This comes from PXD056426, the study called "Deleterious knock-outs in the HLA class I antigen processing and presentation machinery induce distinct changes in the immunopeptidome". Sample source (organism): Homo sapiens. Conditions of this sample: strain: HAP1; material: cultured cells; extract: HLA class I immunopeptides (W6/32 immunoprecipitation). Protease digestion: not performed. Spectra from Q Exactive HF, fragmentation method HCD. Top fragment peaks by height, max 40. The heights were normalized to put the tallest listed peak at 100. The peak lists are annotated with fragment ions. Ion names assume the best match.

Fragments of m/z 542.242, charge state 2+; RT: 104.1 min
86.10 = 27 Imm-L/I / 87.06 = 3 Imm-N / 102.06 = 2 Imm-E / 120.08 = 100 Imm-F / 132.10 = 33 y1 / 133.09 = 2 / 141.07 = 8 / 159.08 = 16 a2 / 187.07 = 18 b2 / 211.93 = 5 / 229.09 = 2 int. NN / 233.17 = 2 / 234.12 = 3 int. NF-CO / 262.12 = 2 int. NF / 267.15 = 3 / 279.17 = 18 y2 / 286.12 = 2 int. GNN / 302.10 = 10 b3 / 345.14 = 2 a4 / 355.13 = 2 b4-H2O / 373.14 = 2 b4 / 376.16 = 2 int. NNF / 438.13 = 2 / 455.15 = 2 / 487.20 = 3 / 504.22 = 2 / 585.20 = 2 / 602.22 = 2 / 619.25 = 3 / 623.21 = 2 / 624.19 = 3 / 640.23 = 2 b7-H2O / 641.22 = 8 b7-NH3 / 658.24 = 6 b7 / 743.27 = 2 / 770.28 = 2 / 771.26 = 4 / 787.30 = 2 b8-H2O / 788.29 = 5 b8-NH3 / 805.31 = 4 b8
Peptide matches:
#1 GEDAGNNFFL | 99%
PTMs: none | Chemical formula: C48H66N12O17 | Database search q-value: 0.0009 | Protein: NEDD8-activating enzyme E1 regulatory subunit (NAE1, Q13564) | Location: 67-76 | Residues whose order the peaks leave open: G1-E2, G5-N7